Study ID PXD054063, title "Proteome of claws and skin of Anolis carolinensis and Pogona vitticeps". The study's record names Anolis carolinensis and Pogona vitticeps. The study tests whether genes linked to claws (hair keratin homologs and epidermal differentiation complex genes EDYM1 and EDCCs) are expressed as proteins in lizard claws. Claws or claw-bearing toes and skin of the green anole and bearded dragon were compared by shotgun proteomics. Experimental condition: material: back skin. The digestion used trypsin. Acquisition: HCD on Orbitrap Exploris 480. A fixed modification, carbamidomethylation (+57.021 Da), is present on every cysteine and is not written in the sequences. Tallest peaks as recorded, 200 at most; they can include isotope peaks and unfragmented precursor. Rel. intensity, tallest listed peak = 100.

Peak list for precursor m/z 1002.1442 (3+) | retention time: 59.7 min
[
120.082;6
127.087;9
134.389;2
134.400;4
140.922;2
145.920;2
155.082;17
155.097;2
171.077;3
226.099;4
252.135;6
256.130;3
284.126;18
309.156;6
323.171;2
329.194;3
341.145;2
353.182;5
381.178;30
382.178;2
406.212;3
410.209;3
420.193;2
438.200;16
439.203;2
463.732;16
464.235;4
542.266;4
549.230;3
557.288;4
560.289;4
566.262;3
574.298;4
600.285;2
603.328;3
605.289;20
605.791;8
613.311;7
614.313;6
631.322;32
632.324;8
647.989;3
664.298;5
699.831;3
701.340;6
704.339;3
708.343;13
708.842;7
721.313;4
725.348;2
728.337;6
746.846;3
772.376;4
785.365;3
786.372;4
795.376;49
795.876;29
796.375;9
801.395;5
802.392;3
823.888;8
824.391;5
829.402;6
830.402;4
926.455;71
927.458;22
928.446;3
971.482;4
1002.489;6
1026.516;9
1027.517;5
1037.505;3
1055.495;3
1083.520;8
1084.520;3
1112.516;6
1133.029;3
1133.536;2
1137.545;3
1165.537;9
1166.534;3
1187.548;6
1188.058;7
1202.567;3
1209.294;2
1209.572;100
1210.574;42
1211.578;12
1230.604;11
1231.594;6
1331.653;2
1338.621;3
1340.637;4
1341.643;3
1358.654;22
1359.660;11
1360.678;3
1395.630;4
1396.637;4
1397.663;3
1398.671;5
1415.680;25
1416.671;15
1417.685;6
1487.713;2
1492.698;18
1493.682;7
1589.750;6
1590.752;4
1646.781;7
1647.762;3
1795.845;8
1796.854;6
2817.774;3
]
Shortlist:
#1 GPPGPPGAP[+15.9949]GPQGFQGPPGEPGEPGASGPMGPR 70%
Observed mass: 3003.411 Da
Fragment matches: 329.194 = y3 +GPR; 557.288 = y5 +PM; 701.340 = y7 +SG; 772.376 = y8 +A; 829.402 = y9 +G; 926.455 = y10 +P; 463.732 = y10 2+; 1055.495 = y11 +E; 1112.516 = y12 +G; 1209.572 = y13 +P; 605.289 = y13 2+; 1338.621 = y14 +E; 1395.630 = y15 +G; 1492.698 = y16 +P; 746.846 = y16 2+; 1589.750 = y17 +P; 795.376 = y17 2+; 1646.781 = y18 +G; 823.888 = y18 2+; 1187.548 = y25 2+; 155.082 = b2 +GP; 252.135 = b3 +P; 309.156 = b4 +G; 406.212 = b5 +P; 560.289 = b7 +PG; 631.322 = b8 +A; 801.395 = b10 +P[+15.9949]G; 1026.516 = b12 +PQ; 1083.520 = b13 +G; 1230.604 = b14 +F; 1358.654 = b15 +Q; 1415.680 = b16 +G; 1795.845 = b20; 1037.505 = y11-H2O; 786.372 = y17-H2O 2+; 542.266 = b7-H2O; 613.311 = b8-H2O; 1340.637 = b15-H2O; 1397.663 = b16-H2O; 1398.671 = b16-NH3; 127.087 = a2; 603.328 = a8; 171.077 = int(P[+15.9949]G); 284.126 = int(PGE); 323.171 = int(PPGA); 341.145 = int(GEPG); 381.178 = int(PPGE); 438.200 = int(PGEPG); 120.082 = imm F; 382.178 = int(PPGE) M+1; 439.203 = int(PGEPG) M+1; 464.235 = y10 2+ M+1; 605.791 = y13 2+ M+1; 614.313 = b8-H2O M+1; 632.324 = b8 M+1; 795.876 = y17 2+ M+1; 796.375 = y17 2+ M+2; 802.392 = b10 M+1; 824.391 = y18 2+ M+1; 830.402 = y9 M+1; 927.458 = y10 M+1; 1027.517 = b12 M+1; 1084.520 = b13 M+1; 1188.058 = y25 2+ M+1; 1210.574 = y13 M+1; 1211.578 = y13 M+2; 1341.643 = b15-H2O M+1; 1359.660 = b15 M+1; 1396.637 = y15 M+1; 1590.752 = y17 M+1; 1796.854 = b20 M+1